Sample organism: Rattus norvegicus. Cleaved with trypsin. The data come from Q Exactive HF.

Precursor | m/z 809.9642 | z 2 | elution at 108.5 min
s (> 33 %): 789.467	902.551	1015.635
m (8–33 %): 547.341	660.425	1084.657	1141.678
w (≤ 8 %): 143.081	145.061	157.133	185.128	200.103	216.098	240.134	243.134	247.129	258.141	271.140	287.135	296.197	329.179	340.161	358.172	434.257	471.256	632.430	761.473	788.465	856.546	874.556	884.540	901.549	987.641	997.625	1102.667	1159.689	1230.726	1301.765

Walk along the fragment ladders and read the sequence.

A precursor at m/z 809.9642 with charge 2+ means a neutral mass of 1617.914 Da.

b ladder, starting at 1.007 for a proton, read from the N-terminus:
b1 434.257: +433.250 = E with the terminal +304.21
b2 547.341: +113.084 = L/I
b3 660.425: +113.084 = L/I
b4 789.467: +129.042 = E
b5 902.551: +113.084 = L/I
b6 1015.635: +113.084 = L/I
b7 1102.667: +87.032 = S
b8 1159.689: +57.022 = G
b9 1230.726: +71.037 = A
b10 1301.765: +71.039 = A
Mass difference, last b ion to MH+ minus H2O: 299.15 = maybe L/I + W; order not shown

From these steps alone: [+304.2071]-ELLELLSGAA[299.15 Da]. Mass does not tell L from I, so L stands for either.

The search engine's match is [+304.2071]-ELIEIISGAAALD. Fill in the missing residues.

ALD weighs 299.148, for the gap of 299.15.
Peptide mass: 1617.915 Da (calculated).

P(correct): 99%
Marked peaks:
int AA 143.081
int SG 145.061
int AL-CO 157.133
int AL 185.128
int GAA 200.103
int SGA 216.098
int IE 243.134
y2 247.129
int GAAA 271.140
int SGAA 287.135
b1 434.257
b2 547.341
a3 632.430
b3 660.425
a4 761.473
b4 789.467
a5 874.556
b5-H2O 884.540
b5 902.551
a6 987.641
b6-H2O 997.625
b6 1015.635
b7-H2O 1084.657
b7 1102.667
b8-H2O 1141.678
b8 1159.689
b9 1230.726
b10 1301.765